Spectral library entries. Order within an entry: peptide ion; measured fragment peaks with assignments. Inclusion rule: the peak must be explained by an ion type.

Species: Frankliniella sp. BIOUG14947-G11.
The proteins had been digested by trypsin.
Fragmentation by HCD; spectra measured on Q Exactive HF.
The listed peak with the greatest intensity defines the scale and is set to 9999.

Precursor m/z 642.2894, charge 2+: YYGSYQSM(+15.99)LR
1120.509 923 y9
1056.506 600 y9-CH4SO
957.445 7470 y8
939.436 433 y8-H2O
900.422 1053 y7
893.447 5912 y8-CH4SO
836.425 1009 y7-CH4SO
813.391 1173 y6
749.389 568 y6-CH4SO
650.329 1590 y5
586.328 663 y5-CH4SO
522.269 1100 y4
384.153 880 b3
327.134 1708 b2
299.139 9101 a2
175.119 684 y1
136.076 9999 imm(Y)
Estimated probability: 99%

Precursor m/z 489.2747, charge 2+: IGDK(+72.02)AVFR
864.457 9999 y7
807.434 3187 y6
692.405 1816 y5
492.292 3262 y4
421.254 1314 y3
373.171 742 internal-GDK(+72.02)
322.187 1176 y2
175.119 2243 y1
143.118 796 a2
120.081 4252 imm(F)
Estimated probability: 90%

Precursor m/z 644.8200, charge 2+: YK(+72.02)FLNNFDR
1125.568 889 y8
925.451 9999 y7
908.425 302 y7-NH3
778.382 2707 y6
761.355 257 y6-NH3
665.299 2148 y5
636.311 226 precursor-NH3++
563.287 576 y8++
551.257 635 y4
511.255 1244 b3
437.213 282 y3
389.693 197 y6++
364.186 3862 b2
348.190 215 internal-K(+72.02)F
347.160 776 b2-NH3
336.192 348 a2
320.198 421 internal-K(+72.02)F-CO
175.119 1610 y1
136.076 6596 imm(Y)
120.081 889 imm(F)
Estimated probability: 90%